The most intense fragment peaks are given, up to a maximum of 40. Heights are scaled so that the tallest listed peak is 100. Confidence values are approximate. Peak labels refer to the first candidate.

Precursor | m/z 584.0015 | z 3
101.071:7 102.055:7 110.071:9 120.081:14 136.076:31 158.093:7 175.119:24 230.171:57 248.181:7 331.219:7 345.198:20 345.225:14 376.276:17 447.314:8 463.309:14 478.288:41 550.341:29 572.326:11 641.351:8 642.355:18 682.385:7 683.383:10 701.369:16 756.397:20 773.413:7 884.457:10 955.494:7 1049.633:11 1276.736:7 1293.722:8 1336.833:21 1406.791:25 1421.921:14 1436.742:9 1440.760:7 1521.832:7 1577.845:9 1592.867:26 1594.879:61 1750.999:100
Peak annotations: whole tag (230.171); y1 (175.119); b1 (345.198); b4 (701.369); imm F (120.081); y3 (345.225); y7 (1049.633); b3 (572.326); b7 (1276.736); y1-NH3 (158.093); imm E (102.055)
Possible sequences:
* (tmt)-DINEAFK(tmt)ELGR (prob. 99%)
Modifications: a TMT 6/10/11-plex tag on the N-terminus and a TMT 6/10/11-plex tag on K7; Chemical formula: C72[13C]8H130N18[15N]2O23; Calculated mass: 1748.9827 Da; Mass error: -0.0 ppm; Intensity explained: 26%; Bonds covered: 6 of 10; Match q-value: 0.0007; Residues the ladder does not order: I2-N3, A5-K7, L9-G10

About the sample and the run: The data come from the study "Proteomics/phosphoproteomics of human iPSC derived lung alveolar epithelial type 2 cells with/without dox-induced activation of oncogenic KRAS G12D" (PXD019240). Organism: Homo sapiens. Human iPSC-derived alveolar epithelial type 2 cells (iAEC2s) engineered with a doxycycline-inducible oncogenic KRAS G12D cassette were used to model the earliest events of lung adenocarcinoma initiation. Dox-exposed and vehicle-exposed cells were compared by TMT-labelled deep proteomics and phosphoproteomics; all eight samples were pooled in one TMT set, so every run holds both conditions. Sample details: strain: iPSC line with NKX2-1 GFP and SFTPC tdTomato reporters; material: iPSC-derived alveolar epithelial type 2 cells; genotype: doxycycline-inducible KRAS G12D in AAVS1; extract: whole proteome; tmt mix: doxycycline vs vehicle. The peptides come from proteins digested with trypsin. Note that the instrument was Q Exactive HF-X. The software merged each recognised isotope cluster into one peak at charge 1.